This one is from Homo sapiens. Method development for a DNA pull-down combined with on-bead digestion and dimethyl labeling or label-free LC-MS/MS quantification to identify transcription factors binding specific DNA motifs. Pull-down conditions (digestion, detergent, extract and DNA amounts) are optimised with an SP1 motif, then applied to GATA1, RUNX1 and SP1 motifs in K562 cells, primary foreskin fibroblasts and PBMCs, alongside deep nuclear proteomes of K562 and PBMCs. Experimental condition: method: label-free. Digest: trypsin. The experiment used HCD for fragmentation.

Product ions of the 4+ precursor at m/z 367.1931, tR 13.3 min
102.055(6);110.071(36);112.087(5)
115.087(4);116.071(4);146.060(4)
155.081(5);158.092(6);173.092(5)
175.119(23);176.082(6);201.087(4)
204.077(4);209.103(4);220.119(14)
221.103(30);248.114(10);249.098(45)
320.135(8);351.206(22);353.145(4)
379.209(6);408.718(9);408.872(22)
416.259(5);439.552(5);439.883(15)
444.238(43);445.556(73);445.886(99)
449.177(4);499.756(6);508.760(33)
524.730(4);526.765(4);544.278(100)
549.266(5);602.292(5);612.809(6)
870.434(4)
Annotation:
* 175.119 = y1 +R
* 416.259 = y3 +QL
* 351.206 = y5++ +RE
* 408.718 = y6++ +D
* 444.238 = y7++ +A
* 508.760 = y8++ +E
* 544.278 = y9++ +A
* 612.809 = y10++ +H
* 408.872 = y10+++
* 379.209 = b3 +LQH
* 158.092 = y1-NH3
* 870.434 = y7-NH3
* 499.756 = y8-H2O++
* 173.092 = internal AE-CO
* 201.087 = internal AE
* 209.103 = internal HA
* 102.055 = immonium E
* 110.071 = immonium H
* 112.087 = immonium R-NH3
Rank 1: LQHAEADREQLR - 99%
Formula: C60H100N22O21; Theoretical neutral mass: 1464.7433 Da; Mass error: -0.0 ppm; Cleavages seen: 8 of 11; Protein match: Ski oncogene (SKI, P12755); Species: Homo sapiens